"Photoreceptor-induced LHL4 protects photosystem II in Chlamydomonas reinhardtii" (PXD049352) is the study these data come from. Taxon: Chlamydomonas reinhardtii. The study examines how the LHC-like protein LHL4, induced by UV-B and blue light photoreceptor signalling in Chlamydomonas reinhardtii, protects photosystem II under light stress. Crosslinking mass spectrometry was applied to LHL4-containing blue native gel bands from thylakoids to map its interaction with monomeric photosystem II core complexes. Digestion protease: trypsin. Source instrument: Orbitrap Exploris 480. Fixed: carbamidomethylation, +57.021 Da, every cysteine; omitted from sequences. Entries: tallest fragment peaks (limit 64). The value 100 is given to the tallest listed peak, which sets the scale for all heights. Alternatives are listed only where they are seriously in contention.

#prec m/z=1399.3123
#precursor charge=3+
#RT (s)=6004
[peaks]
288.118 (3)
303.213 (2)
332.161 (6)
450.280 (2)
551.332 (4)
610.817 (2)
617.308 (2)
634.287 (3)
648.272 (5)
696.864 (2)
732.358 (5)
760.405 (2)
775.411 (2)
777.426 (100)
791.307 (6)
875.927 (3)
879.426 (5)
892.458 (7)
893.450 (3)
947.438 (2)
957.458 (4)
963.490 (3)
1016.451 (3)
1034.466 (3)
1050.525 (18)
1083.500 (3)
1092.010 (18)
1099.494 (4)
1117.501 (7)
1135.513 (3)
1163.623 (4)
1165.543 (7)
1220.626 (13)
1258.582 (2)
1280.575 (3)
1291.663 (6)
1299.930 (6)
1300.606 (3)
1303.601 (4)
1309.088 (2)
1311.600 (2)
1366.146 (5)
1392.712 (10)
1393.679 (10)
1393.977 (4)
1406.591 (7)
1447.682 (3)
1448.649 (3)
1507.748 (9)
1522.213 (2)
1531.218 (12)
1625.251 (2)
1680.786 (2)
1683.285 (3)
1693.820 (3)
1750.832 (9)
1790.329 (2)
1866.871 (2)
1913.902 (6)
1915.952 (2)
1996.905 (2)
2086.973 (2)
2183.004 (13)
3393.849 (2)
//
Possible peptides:
1) WLGPYSENSTPAYLTGEFPGDYGWDTAGLSADPETFKR (near certain)
Molecular formula: C192H267N45O62; Calculated monoisotopic mass: 4194.9123 Da; Precursor mass error: +0.7 ppm; Backbone bonds with an ion: 24 of 37; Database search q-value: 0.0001; Order taken from the database: W1-Y5, S6-N8, P11-A12, Y13-L14, G16-E17, P19-D21, P33-E34, K37-R38
Matched peaks: internal-TGE at 288.118, y2 at 303.213, internal-PAY at 332.161, y3 at 450.280, y4 at 551.332, y11^2+ at 610.817, b5 at 617.308, y13^2+ at 696.864, y6-17 at 760.405, y6 at 777.426, y16^2+ at 875.927, y7 at 892.458, b8 at 947.438, y17^2+ at 957.458, y8 at 963.490, b9-18 at 1016.451, b9 at 1034.466, y9 at 1050.525, y20-17^2+ at 1083.500, y20^2+ at 1092.010, b10-18 at 1117.501, b10 at 1135.513, y10 at 1163.623, y21^2+ at 1165.543, y11 at 1220.626, y23^2+ at 1258.582, y12 at 1291.663, y24-17^2+ at 1300.606, b12 at 1303.601, y24^2+ at 1309.088, y13 at 1392.712, b13-18 at 1448.649, y14 at 1507.748, y28-18^2+ at 1522.213, y28^2+ at 1531.218, y30^2+ at 1625.251, b15 at 1680.786, y15 at 1693.820, y16 at 1750.832, y33^2+ at 1790.329, b17 at 1866.871, y17 at 1913.902, b18-17 at 1996.905, y20 at 2183.004